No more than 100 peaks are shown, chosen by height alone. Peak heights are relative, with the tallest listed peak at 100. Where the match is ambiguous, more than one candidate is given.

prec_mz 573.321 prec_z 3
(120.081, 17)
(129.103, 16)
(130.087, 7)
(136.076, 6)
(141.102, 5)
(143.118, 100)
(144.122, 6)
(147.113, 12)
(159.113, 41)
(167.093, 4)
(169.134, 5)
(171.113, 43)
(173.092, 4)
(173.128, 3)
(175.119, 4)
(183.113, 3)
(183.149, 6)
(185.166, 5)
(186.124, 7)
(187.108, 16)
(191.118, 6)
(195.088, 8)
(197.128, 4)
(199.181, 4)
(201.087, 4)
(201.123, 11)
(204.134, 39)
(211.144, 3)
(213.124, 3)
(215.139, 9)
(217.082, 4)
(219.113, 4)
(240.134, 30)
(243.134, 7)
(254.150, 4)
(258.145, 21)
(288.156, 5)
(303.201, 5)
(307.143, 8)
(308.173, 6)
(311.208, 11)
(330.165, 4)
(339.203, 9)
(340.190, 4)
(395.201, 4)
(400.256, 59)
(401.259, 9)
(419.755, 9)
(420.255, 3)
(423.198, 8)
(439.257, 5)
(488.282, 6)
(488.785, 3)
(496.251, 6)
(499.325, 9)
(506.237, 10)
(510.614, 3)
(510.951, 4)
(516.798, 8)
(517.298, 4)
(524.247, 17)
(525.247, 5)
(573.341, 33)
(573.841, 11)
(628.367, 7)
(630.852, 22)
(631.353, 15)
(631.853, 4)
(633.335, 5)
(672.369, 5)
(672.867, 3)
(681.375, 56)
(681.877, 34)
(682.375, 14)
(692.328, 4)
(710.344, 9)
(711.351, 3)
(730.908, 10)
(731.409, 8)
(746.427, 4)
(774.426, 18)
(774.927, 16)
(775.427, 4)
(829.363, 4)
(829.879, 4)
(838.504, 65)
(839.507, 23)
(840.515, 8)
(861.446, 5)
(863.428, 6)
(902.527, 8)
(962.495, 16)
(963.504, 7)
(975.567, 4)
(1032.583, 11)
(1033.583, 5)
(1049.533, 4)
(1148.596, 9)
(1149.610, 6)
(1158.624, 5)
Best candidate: GLSVTDLGHPIEVPVGK
Probability correct: 0.99
Other possibilities: n/a
PTMs: none | Calculated monoisotopic mass: 1716.9410 Da | Share of listed intensity explained: 73% | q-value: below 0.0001 | Measured neutral mass: 1716.941 Da | Order not shown by the fragments: G1-L2, D6-L7, P10-I11
Peak identities: 147.113: y1 | 204.134: y2 | 303.201: y3 | 400.256: y4 | 499.325: y5 | 628.367: y6 | 838.504: y8 | 419.755: y8^2 | 975.567: y9 | 488.282: y9^2 | 1032.583: y10 | 516.798: y10^2 | 630.852: y12^2 | 681.375: y13^2 | 730.908: y14^2 | 774.426: y15^2 | 171.113: b2 | 258.145: b3 | 129.103: y1-18 | 130.087: y1-17 | 186.124: y2-18 | 187.108: y2-17 | 672.369: y13-18^2 | 240.134: b3-18 | 339.203: b4-18 | 143.118: a2 | 167.093: internal-GH-28 | 169.134: internal-VP-28 | 173.128: internal-LS-28 | 183.113: internal-LS-18 | 183.149: internal-PI-28 | 195.088: internal-GH | 197.128: internal-VP | 201.123: internal-LS | 211.144: internal-PI | 215.139: internal-IE-28 | 217.082: internal-TD | 243.134: internal-IE | 254.150: internal-PVG | 288.156: internal-SVT | 308.173: internal-LGH | 330.165: internal-TDL | 340.190: internal-PIE | 423.198: internal-DLGH | 439.257: internal-PIEV | 144.122: a2 13C | 401.259: y4 13C | 420.255: y8^2 13C | 488.785: y9^2 13C | 517.298: y10^2 13C | 631.353: y12^2 13C | 631.853: y12^2 13C2 | 672.867: y13-18^2 13C | 681.877: y13^2 13C | 682.375: y13^2 13C2 | 731.409: y14^2 13C | 774.927: y15^2 13C | 775.427: y15^2 13C2 | 839.507: y8 13C | 840.515: y8 13C2 | 1033.583: y10 13C

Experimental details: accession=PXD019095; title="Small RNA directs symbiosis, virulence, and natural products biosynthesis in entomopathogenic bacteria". Taxon: Photorhabdus laumondii. Proteolytic enzyme: trypsin. Instrument: Q Exactive.